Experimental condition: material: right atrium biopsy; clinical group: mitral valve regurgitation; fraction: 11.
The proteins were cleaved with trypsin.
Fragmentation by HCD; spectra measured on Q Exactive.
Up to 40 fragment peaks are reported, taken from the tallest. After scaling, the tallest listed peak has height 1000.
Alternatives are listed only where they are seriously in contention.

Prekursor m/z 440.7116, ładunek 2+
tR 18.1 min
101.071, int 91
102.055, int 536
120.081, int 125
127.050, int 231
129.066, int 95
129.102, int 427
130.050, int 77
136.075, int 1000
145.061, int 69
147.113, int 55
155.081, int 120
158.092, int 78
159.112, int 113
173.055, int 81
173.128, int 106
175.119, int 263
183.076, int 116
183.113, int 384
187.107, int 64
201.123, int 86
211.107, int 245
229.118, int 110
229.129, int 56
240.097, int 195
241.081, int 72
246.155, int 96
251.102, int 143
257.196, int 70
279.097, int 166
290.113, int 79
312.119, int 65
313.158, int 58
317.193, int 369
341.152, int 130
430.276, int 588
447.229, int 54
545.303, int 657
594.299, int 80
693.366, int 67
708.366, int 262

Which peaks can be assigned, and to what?
136.075	immonium Y
545.303	y5
430.276	y4
317.193	y3
175.119	y1
708.366	y6
279.097	internal DY
251.102	internal DY-28
229.118	internal DI
246.155	y2
201.123	internal DI-28
173.055	b2
158.092	y1-17
145.061	a2
229.129	y2-17

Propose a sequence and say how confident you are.
GDYDIAAR [0.99]